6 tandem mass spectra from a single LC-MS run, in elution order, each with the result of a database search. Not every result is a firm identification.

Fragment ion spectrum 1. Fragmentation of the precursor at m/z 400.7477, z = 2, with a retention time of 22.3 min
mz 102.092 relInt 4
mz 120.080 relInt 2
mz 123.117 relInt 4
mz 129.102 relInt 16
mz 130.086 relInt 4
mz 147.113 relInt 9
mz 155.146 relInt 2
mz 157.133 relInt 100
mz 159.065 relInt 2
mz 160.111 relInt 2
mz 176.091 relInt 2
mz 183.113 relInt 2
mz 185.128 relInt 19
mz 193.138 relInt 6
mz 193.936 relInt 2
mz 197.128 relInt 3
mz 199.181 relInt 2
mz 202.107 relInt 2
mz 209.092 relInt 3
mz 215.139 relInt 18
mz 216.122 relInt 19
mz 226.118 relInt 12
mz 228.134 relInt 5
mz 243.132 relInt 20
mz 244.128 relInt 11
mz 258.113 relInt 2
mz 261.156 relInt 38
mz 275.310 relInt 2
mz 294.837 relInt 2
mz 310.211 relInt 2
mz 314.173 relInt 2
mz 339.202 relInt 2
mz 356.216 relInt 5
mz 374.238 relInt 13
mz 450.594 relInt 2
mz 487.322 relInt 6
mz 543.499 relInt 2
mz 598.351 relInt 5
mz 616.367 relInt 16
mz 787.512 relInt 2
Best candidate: ALELINK - 85% or other - 15%
Labelled peaks:
mz 102.092 relInt 4 annotation ?
mz 120.080 relInt 2 annotation ?
mz 123.117 relInt 4 annotation ?
mz 129.102 relInt 16 annotation y1-H2O
mz 130.086 relInt 4 annotation y1-NH3
mz 147.113 relInt 9 annotation y1
mz 155.146 relInt 2 annotation ?
mz 157.133 relInt 100 annotation a2
mz 159.065 relInt 2 annotation ?
mz 160.111 relInt 2 annotation ?
mz 176.091 relInt 2 annotation ?
mz 183.113 relInt 2 annotation ?
mz 185.128 relInt 19 annotation b2
mz 193.138 relInt 6 annotation ?
mz 193.936 relInt 2 annotation ?
mz 197.128 relInt 3 annotation ?
mz 199.181 relInt 2 annotation ?
mz 202.107 relInt 2 annotation ?
mz 209.092 relInt 3 annotation ?
mz 215.139 relInt 18 annotation int(LE-CO)
mz 216.122 relInt 19 annotation ?
mz 226.118 relInt 12 annotation ?
mz 228.134 relInt 5 annotation int(IN)
mz 243.132 relInt 20 annotation int(LE)
mz 244.128 relInt 11 annotation y2-NH3
mz 258.113 relInt 2 annotation ?
mz 261.156 relInt 38 annotation y2
mz 275.310 relInt 2 annotation ?
mz 294.837 relInt 2 annotation ?
mz 310.211 relInt 2 annotation ?
mz 314.173 relInt 2 annotation b3
mz 339.202 relInt 2 annotation ?
mz 356.216 relInt 5 annotation int(LEL)
mz 374.238 relInt 13 annotation y3
mz 450.594 relInt 2 annotation ?
mz 487.322 relInt 6 annotation y4
mz 543.499 relInt 2 annotation ?
mz 598.351 relInt 5 annotation y5-H2O
mz 616.367 relInt 16 annotation y5
mz 787.512 relInt 2 annotation ?

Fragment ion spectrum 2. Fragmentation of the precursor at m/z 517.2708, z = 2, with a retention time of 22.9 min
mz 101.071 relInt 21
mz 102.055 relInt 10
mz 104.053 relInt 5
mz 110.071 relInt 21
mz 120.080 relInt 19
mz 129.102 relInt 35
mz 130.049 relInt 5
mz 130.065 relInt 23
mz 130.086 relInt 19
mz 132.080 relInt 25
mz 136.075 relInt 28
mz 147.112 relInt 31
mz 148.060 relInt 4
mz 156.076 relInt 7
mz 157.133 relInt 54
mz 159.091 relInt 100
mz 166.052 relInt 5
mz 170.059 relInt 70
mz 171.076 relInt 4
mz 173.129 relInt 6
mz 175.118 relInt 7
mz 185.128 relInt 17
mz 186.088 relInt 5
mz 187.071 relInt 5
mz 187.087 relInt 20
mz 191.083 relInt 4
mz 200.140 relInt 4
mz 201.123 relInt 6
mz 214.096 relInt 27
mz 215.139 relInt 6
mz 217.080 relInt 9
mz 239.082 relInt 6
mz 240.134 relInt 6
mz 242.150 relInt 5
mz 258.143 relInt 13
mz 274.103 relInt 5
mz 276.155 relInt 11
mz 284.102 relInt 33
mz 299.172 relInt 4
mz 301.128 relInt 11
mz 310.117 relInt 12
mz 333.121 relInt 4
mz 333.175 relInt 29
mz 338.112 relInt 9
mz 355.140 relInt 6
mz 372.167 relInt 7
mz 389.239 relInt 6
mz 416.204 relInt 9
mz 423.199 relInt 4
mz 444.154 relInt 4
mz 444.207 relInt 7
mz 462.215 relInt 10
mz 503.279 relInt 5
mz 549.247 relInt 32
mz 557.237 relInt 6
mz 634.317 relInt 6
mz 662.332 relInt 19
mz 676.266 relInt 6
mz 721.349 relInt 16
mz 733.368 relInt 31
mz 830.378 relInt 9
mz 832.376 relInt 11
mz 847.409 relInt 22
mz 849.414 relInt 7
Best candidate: ALQSMNLEK - 98%
Labelled peaks:
mz 101.071 relInt 21 annotation imm. Q
mz 102.055 relInt 10 annotation imm. E
mz 104.053 relInt 5 annotation imm. M
mz 110.071 relInt 21 annotation ?
mz 120.080 relInt 19 annotation ?
mz 129.102 relInt 35 annotation y1-H2O
mz 130.049 relInt 5 annotation ?
mz 130.065 relInt 23 annotation ?
mz 130.086 relInt 19 annotation y1-NH3
mz 132.080 relInt 25 annotation ?
mz 136.075 relInt 28 annotation ?
mz 147.112 relInt 31 annotation y1
mz 148.060 relInt 4 annotation ?
mz 156.076 relInt 7 annotation ?
mz 157.133 relInt 54 annotation a2
mz 159.091 relInt 100 annotation ?
mz 166.052 relInt 5 annotation ?
mz 170.059 relInt 70 annotation ?
mz 171.076 relInt 4 annotation ?
mz 173.129 relInt 6 annotation ?
mz 175.118 relInt 7 annotation ?
mz 185.128 relInt 17 annotation b2
mz 186.088 relInt 5 annotation ?
mz 187.071 relInt 5 annotation ?
mz 187.087 relInt 20 annotation ?
mz 191.083 relInt 4 annotation ?
mz 200.140 relInt 4 annotation ?
mz 201.123 relInt 6 annotation ?
mz 214.096 relInt 27 annotation ?
mz 215.139 relInt 6 annotation ?
mz 217.080 relInt 9 annotation ?
mz 239.082 relInt 6 annotation ?
mz 240.134 relInt 6 annotation ?
mz 242.150 relInt 5 annotation ?
mz 258.143 relInt 13 annotation y2-H2O
mz 274.103 relInt 5 annotation ?
mz 276.155 relInt 11 annotation y2
mz 284.102 relInt 33 annotation ?
mz 299.172 relInt 4 annotation ?
mz 301.128 relInt 11 annotation ?
mz 310.117 relInt 12 annotation ?
mz 333.121 relInt 4 annotation int(SMN)
mz 333.175 relInt 29 annotation ?
mz 338.112 relInt 9 annotation ?
mz 355.140 relInt 6 annotation ?
mz 372.167 relInt 7 annotation ?
mz 389.239 relInt 6 annotation y3
mz 416.204 relInt 9 annotation y7-H2O^2+
mz 423.199 relInt 4 annotation ?
mz 444.154 relInt 4 annotation ?
mz 444.207 relInt 7 annotation ?
mz 462.215 relInt 10 annotation ?
mz 503.279 relInt 5 annotation y4
mz 549.247 relInt 32 annotation ?
mz 557.237 relInt 6 annotation ?
mz 634.317 relInt 6 annotation y5
mz 662.332 relInt 19 annotation ?
mz 676.266 relInt 6 annotation ?
mz 721.349 relInt 16 annotation y6
mz 733.368 relInt 31 annotation ?
mz 830.378 relInt 9 annotation ?
mz 832.376 relInt 11 annotation y7-NH3
mz 847.409 relInt 22 annotation ?
mz 849.414 relInt 7 annotation y7

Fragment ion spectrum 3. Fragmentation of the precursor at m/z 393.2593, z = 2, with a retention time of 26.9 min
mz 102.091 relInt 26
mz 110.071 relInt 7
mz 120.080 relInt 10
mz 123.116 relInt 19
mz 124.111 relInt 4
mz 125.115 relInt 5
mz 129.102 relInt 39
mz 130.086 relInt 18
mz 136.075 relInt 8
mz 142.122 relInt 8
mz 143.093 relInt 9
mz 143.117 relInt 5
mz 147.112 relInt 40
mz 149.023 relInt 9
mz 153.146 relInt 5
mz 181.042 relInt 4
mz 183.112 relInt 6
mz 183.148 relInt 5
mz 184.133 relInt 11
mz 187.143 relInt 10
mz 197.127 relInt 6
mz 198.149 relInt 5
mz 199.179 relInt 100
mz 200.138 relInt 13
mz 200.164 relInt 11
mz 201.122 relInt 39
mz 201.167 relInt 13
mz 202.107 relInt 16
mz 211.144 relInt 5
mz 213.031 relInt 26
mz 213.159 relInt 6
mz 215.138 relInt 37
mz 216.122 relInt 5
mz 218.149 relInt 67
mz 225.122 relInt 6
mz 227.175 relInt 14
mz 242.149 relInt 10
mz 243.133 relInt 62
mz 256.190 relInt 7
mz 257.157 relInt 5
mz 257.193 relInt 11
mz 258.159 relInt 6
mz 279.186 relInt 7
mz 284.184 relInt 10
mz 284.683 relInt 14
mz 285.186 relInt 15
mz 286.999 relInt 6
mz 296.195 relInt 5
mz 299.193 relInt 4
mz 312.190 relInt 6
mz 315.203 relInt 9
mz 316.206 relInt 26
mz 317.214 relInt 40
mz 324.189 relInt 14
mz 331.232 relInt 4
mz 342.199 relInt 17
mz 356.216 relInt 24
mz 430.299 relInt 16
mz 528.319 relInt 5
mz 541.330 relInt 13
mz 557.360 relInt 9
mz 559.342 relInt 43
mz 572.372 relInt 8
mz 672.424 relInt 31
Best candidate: IIELVAK - 99%
Labelled peaks:
mz 102.091 relInt 26 annotation ?
mz 110.071 relInt 7 annotation ?
mz 120.080 relInt 10 annotation ?
mz 123.116 relInt 19 annotation ?
mz 124.111 relInt 4 annotation ?
mz 125.115 relInt 5 annotation ?
mz 129.102 relInt 39 annotation y1-H2O
mz 130.086 relInt 18 annotation y1-NH3
mz 136.075 relInt 8 annotation ?
mz 142.122 relInt 8 annotation ?
mz 143.093 relInt 9 annotation ?
mz 143.117 relInt 5 annotation ?
mz 147.112 relInt 40 annotation y1
mz 149.023 relInt 9 annotation ?
mz 153.146 relInt 5 annotation ?
mz 181.042 relInt 4 annotation ?
mz 183.112 relInt 6 annotation ?
mz 183.148 relInt 5 annotation ?
mz 184.133 relInt 11 annotation ?
mz 187.143 relInt 10 annotation ?
mz 197.127 relInt 6 annotation ?
mz 198.149 relInt 5 annotation ?
mz 199.179 relInt 100 annotation a2
mz 200.138 relInt 13 annotation y2-H2O
mz 200.164 relInt 11 annotation ?
mz 201.122 relInt 39 annotation y2-NH3
mz 201.167 relInt 13 annotation ?
mz 202.107 relInt 16 annotation ?
mz 211.144 relInt 5 annotation ?
mz 213.031 relInt 26 annotation ?
mz 213.159 relInt 6 annotation int(LV)
mz 215.138 relInt 37 annotation int(IE-CO)
mz 216.122 relInt 5 annotation ?
mz 218.149 relInt 67 annotation y2
mz 225.122 relInt 6 annotation int(IE-H2O)
mz 227.175 relInt 14 annotation b2
mz 242.149 relInt 10 annotation ?
mz 243.133 relInt 62 annotation int(IE)
mz 256.190 relInt 7 annotation ?
mz 257.157 relInt 5 annotation ?
mz 257.193 relInt 11 annotation ?
mz 258.159 relInt 6 annotation ?
mz 279.186 relInt 7 annotation ?
mz 284.184 relInt 10 annotation ?
mz 284.683 relInt 14 annotation ?
mz 285.186 relInt 15 annotation ?
mz 286.999 relInt 6 annotation ?
mz 296.195 relInt 5 annotation ?
mz 299.193 relInt 4 annotation ?
mz 312.190 relInt 6 annotation ?
mz 315.203 relInt 9 annotation ?
mz 316.206 relInt 26 annotation ?
mz 317.214 relInt 40 annotation y3
mz 324.189 relInt 14 annotation int(ELV-H2O)
mz 331.232 relInt 4 annotation ?
mz 342.199 relInt 17 annotation int(ELV)
mz 356.216 relInt 24 annotation b3
mz 430.299 relInt 16 annotation y4
mz 528.319 relInt 5 annotation ?
mz 541.330 relInt 13 annotation y5-H2O
mz 557.360 relInt 9 annotation ?
mz 559.342 relInt 43 annotation y5
mz 572.372 relInt 8 annotation ?
mz 672.424 relInt 31 annotation y6

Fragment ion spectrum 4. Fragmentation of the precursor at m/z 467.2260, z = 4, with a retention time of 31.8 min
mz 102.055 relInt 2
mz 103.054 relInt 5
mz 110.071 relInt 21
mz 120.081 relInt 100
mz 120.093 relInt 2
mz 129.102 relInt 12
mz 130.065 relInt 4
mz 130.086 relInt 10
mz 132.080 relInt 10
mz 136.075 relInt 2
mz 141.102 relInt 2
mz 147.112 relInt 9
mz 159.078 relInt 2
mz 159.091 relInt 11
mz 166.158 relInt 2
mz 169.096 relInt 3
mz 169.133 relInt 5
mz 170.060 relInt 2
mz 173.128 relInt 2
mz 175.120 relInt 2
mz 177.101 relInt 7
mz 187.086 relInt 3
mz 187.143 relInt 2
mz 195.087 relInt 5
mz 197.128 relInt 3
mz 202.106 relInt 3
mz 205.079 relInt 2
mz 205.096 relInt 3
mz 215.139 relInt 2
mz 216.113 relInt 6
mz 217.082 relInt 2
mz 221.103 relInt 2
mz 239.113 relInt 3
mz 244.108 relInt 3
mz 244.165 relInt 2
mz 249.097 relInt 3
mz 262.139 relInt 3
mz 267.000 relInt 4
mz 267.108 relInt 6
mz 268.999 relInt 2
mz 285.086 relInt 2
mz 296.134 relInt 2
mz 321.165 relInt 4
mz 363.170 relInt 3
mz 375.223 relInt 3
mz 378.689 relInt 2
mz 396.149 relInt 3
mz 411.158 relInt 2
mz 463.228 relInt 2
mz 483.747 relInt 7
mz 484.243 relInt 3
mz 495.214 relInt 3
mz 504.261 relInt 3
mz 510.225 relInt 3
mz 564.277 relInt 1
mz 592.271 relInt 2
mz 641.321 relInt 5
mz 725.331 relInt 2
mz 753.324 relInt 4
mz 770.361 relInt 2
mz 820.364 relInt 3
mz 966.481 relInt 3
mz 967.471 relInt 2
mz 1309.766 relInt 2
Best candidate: FGWDTHGVPVEHEIDK - 98%
Labelled peaks:
mz 102.055 relInt 2 annotation imm. E
mz 103.054 relInt 5 annotation ?
mz 110.071 relInt 21 annotation imm. H
mz 120.081 relInt 100 annotation imm. F
mz 120.093 relInt 2 annotation ?
mz 129.102 relInt 12 annotation y1-H2O
mz 130.065 relInt 4 annotation ?
mz 130.086 relInt 10 annotation y1-NH3
mz 132.080 relInt 10 annotation ?
mz 136.075 relInt 2 annotation ?
mz 141.102 relInt 2 annotation ?
mz 147.112 relInt 9 annotation y1
mz 159.078 relInt 2 annotation ?
mz 159.091 relInt 11 annotation imm. W
mz 166.158 relInt 2 annotation ?
mz 169.096 relInt 3 annotation ?
mz 169.133 relInt 5 annotation int(VP-CO)
mz 170.060 relInt 2 annotation ?
mz 173.128 relInt 2 annotation ?
mz 175.120 relInt 2 annotation ?
mz 177.101 relInt 7 annotation a2
mz 187.086 relInt 3 annotation b2-H2O
mz 187.143 relInt 2 annotation ?
mz 195.087 relInt 5 annotation int(HG)
mz 197.128 relInt 3 annotation int(VP)
mz 202.106 relInt 3 annotation ?
mz 205.079 relInt 2 annotation ?
mz 205.096 relInt 3 annotation b2
mz 215.139 relInt 2 annotation ?
mz 216.113 relInt 6 annotation int(GW-CO)
mz 217.082 relInt 2 annotation int(DT)
mz 221.103 relInt 2 annotation int(TH-H2O)
mz 239.113 relInt 3 annotation int(TH)
mz 244.108 relInt 3 annotation int(GW)
mz 244.165 relInt 2 annotation ?
mz 249.097 relInt 3 annotation int(EH-H2O)
mz 262.139 relInt 3 annotation y2
mz 267.000 relInt 4 annotation ?
mz 267.108 relInt 6 annotation int(EH)
mz 268.999 relInt 2 annotation ?
mz 285.086 relInt 2 annotation ?
mz 296.134 relInt 2 annotation int(THG)
mz 321.165 relInt 4 annotation y5^2+
mz 363.170 relInt 3 annotation ?
mz 375.223 relInt 3 annotation y3
mz 378.689 relInt 2 annotation ?
mz 396.149 relInt 3 annotation int(EHE)
mz 411.158 relInt 2 annotation int(DTHG)
mz 463.228 relInt 2 annotation int(PVEH)
mz 483.747 relInt 7 annotation y8^2+
mz 484.243 relInt 3 annotation ?
mz 495.214 relInt 3 annotation int(VEHE)
mz 504.261 relInt 3 annotation y4
mz 510.225 relInt 3 annotation ?
mz 564.277 relInt 1 annotation ?
mz 592.271 relInt 2 annotation int(PVEHE)
mz 641.321 relInt 5 annotation y5
mz 725.331 relInt 2 annotation ?
mz 753.324 relInt 4 annotation ?
mz 770.361 relInt 2 annotation y6
mz 820.364 relInt 3 annotation ?
mz 966.481 relInt 3 annotation y8
mz 967.471 relInt 2 annotation ?
mz 1309.766 relInt 2 annotation ?

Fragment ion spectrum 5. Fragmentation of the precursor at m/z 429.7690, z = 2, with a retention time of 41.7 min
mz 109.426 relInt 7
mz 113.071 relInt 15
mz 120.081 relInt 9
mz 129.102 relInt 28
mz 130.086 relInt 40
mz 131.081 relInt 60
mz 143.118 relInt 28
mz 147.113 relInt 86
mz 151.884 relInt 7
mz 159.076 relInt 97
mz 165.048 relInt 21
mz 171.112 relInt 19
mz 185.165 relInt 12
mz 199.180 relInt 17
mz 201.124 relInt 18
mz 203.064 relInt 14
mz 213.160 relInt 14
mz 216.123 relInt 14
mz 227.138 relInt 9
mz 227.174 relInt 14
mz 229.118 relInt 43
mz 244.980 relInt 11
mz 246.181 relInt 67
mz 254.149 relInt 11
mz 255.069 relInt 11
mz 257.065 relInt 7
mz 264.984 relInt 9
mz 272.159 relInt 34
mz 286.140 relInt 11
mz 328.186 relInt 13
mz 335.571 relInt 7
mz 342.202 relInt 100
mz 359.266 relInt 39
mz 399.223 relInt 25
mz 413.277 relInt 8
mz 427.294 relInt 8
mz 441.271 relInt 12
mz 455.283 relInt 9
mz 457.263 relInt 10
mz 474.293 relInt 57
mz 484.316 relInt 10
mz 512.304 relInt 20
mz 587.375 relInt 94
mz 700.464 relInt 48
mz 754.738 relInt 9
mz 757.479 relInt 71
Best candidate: TGLLDLVK - 99%
Labelled peaks:
mz 109.426 relInt 7 annotation ?
mz 113.071 relInt 15 annotation ?
mz 120.081 relInt 9 annotation ?
mz 129.102 relInt 28 annotation y1-H2O
mz 130.086 relInt 40 annotation y1-NH3
mz 131.081 relInt 60 annotation a2
mz 143.118 relInt 28 annotation int(GL-CO)
mz 147.113 relInt 86 annotation y1
mz 151.884 relInt 7 annotation ?
mz 159.076 relInt 97 annotation b2
mz 165.048 relInt 21 annotation ?
mz 171.112 relInt 19 annotation int(GL)
mz 185.165 relInt 12 annotation int(LV-CO)
mz 199.180 relInt 17 annotation int(LL-CO)
mz 201.124 relInt 18 annotation int(LD-CO)
mz 203.064 relInt 14 annotation ?
mz 213.160 relInt 14 annotation int(LV)
mz 216.123 relInt 14 annotation ?
mz 227.138 relInt 9 annotation ?
mz 227.174 relInt 14 annotation int(LL)
mz 229.118 relInt 43 annotation int(LD)
mz 244.980 relInt 11 annotation ?
mz 246.181 relInt 67 annotation y2
mz 254.149 relInt 11 annotation b3-H2O
mz 255.069 relInt 11 annotation ?
mz 257.065 relInt 7 annotation ?
mz 264.984 relInt 9 annotation ?
mz 272.159 relInt 34 annotation b3
mz 286.140 relInt 11 annotation ?
mz 328.186 relInt 13 annotation int(DLV)
mz 335.571 relInt 7 annotation ?
mz 342.202 relInt 100 annotation int(LLD)
mz 359.266 relInt 39 annotation y3
mz 399.223 relInt 25 annotation int(GLLD)
mz 413.277 relInt 8 annotation ?
mz 427.294 relInt 8 annotation ?
mz 441.271 relInt 12 annotation int(LDLV)
mz 455.283 relInt 9 annotation int(LLDL)
mz 457.263 relInt 10 annotation y4-NH3
mz 474.293 relInt 57 annotation y4
mz 484.316 relInt 10 annotation ?
mz 512.304 relInt 20 annotation ?
mz 587.375 relInt 94 annotation y5
mz 700.464 relInt 48 annotation y6
mz 754.738 relInt 9 annotation ?
mz 757.479 relInt 71 annotation y7

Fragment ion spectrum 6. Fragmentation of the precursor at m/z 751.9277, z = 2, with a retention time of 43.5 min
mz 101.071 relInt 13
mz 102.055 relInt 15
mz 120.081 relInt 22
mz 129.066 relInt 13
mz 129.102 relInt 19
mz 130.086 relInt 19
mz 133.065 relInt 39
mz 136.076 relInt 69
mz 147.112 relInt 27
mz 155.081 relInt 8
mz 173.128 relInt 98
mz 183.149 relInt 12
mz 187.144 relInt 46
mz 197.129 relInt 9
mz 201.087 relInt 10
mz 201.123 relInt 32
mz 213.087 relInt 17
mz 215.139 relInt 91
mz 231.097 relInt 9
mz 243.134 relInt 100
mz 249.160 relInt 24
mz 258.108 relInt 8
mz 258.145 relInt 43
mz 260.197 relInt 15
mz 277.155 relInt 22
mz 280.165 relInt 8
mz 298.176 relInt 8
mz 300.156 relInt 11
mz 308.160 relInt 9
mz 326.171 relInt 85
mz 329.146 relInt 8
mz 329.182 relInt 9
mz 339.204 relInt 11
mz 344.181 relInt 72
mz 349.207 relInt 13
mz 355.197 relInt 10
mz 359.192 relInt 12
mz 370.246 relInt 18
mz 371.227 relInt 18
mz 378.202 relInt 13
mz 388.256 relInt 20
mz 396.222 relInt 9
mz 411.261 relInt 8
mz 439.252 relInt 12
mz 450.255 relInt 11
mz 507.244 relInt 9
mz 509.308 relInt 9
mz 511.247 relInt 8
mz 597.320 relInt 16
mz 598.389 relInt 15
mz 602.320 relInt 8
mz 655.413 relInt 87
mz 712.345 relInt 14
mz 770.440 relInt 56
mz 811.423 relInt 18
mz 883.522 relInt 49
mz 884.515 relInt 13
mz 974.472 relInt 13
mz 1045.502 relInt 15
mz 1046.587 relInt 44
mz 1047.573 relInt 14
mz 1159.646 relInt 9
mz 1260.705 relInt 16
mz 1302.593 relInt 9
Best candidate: no reliable match

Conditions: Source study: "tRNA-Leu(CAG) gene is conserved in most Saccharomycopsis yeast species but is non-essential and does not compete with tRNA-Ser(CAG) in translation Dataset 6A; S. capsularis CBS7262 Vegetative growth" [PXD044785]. Organism: Saccharomycopsis capsularis. The study asks whether the conserved tRNA-Leu(CAG) gene in Saccharomycopsis yeasts causes CUG codons to be translated as leucine, particularly during sporulation. This dataset profiles the proteome of vegetatively grown S. capsularis CBS7262. One sample was analysed as a fractionated digest and as a whole cell lysate, to check CUG codon translation by mass spectrometry. Sample details: strain: CBS7262; material: cells; time: vegetative growth, 3 days; medium: YPD agar. Cleaved with trypsin. Instrument used: Q Exactive. Fragmentation used: HCD.